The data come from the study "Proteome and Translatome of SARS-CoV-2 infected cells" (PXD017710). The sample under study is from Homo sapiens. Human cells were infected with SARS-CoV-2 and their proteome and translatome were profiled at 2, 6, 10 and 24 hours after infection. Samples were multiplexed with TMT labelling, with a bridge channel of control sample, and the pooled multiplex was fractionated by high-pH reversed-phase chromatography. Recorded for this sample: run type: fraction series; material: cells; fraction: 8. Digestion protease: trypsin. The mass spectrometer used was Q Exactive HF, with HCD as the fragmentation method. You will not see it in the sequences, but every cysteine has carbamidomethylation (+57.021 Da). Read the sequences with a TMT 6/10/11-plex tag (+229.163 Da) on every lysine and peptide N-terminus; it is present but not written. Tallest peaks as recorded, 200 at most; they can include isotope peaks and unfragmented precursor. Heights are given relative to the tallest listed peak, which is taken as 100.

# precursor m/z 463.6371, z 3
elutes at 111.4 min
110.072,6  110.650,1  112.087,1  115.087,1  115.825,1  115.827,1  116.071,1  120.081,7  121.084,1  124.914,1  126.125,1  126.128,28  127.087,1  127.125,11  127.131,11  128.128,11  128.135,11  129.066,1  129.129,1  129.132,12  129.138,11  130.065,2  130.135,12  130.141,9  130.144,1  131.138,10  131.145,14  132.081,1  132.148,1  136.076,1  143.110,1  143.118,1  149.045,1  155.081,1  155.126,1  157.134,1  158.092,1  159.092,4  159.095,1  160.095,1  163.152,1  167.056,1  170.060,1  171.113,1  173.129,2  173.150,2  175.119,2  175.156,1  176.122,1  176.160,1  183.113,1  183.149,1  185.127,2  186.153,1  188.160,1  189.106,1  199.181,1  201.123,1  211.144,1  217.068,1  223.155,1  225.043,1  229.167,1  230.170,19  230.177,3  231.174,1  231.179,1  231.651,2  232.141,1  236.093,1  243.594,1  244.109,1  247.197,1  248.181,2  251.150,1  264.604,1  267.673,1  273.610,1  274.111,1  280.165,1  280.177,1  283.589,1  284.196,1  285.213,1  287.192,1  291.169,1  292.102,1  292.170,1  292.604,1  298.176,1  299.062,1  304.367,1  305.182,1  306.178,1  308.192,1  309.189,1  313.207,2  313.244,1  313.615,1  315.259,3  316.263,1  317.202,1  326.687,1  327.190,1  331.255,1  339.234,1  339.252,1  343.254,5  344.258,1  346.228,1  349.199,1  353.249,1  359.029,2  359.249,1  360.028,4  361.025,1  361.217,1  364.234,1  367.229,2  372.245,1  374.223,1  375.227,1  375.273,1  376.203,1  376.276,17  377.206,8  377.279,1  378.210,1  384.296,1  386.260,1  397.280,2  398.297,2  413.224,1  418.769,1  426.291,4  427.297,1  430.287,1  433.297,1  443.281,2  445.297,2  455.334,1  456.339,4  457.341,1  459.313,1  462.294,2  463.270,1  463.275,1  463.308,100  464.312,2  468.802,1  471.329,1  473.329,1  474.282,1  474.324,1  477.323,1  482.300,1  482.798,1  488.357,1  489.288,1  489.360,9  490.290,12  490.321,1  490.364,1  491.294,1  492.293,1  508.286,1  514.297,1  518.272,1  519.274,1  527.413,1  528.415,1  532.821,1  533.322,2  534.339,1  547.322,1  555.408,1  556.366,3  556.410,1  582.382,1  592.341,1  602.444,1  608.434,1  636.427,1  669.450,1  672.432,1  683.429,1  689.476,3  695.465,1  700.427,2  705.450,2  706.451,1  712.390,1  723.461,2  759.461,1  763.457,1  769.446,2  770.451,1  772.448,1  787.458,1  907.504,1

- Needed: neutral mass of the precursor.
  Mass (neutral) 1387.889 Da, computed as (m/z − 1.00728) × 3.

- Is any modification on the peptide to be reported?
  Yes. Modification entry: oxidation on M1.

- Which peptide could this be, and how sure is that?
  M(ox)LPLSLLK
Confidence: 99%

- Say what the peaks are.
  tag reporter (126.125), tag reporter (126.128), tag reporter (127.125), tag reporter (127.131), tag reporter (128.128), tag reporter (128.135), tag reporter (129.129), tag reporter (129.132), tag reporter (129.138), tag reporter (130.135), tag reporter (130.141), tag reporter (130.144), tag reporter (131.138), tag reporter (131.145), tag reporter M+1 (132.148), whole tag (230.170), whole tag M+1 (231.174), internal-PLS-H2O (280.165), internal-PLS (298.176), y1-NH3+ (359.249), y1+ (376.276), b1+ (377.206), y1+ M+1 (377.279), b1+ M+1 (378.210), b2-CH4SO+ (426.291), b2-CH4SO+ M+1 (427.297), y2+ (489.360), b2+ (490.290), y2+ M+1 (490.364), b2+ M+1 (491.294), b2+ M+2 (492.293), y3+ (602.444), b4-CH4SO+ (636.427), a4+ (672.432), y4+ (689.476), b4+ (700.427), b5-CH4SO+ (723.461), a5+ (759.461), b5-H2O+ (769.446), b5-H2O+ M+1 (770.451), b5+ (787.458)

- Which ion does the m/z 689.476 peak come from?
  The identity of the m/z 689.476 peak is y4+: the last 4 residues (SLLK), charge 1+.

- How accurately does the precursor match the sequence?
  The deviation from the calculated m/z of 463.6366 is +1.2 ppm.